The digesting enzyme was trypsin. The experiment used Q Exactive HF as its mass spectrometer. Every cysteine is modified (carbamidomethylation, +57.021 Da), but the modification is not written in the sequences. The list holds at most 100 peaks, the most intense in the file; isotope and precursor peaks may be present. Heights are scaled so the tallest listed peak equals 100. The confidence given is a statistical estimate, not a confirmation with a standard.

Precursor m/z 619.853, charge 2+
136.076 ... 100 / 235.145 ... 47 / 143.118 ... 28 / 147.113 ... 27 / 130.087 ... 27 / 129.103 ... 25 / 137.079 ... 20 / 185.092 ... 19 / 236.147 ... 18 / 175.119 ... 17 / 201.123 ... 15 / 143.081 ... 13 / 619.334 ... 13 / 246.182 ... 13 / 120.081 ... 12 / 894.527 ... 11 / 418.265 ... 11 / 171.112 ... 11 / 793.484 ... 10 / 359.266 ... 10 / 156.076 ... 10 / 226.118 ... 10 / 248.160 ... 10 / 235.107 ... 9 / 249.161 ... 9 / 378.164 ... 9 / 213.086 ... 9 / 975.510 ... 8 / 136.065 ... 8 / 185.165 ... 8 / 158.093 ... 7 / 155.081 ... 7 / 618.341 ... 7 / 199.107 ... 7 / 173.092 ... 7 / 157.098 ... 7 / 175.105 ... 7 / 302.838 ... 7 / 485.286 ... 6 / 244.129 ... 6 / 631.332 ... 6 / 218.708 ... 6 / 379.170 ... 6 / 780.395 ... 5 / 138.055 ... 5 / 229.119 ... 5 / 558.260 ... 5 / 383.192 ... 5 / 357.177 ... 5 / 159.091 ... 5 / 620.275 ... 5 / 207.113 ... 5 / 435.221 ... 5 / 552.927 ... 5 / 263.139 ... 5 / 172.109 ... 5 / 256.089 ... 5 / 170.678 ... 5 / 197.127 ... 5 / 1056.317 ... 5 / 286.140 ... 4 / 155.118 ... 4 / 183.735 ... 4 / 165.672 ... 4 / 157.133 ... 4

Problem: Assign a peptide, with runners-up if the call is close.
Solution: AATTTGTYILVK [0.99]

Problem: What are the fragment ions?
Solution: 136.076 is immonium Y, 147.113 is y1, 130.087 is y1-NH3, 129.103 is y1-H2O, 137.079 is immonium Y iso1, 143.081 is b2, 246.182 is y2, 894.527 is y8, 793.484 is y7, 359.266 is y3, 226.118 is b3-H2O, 975.510 is b10-H2O, 244.129 is b3, 435.221 is GTYI internal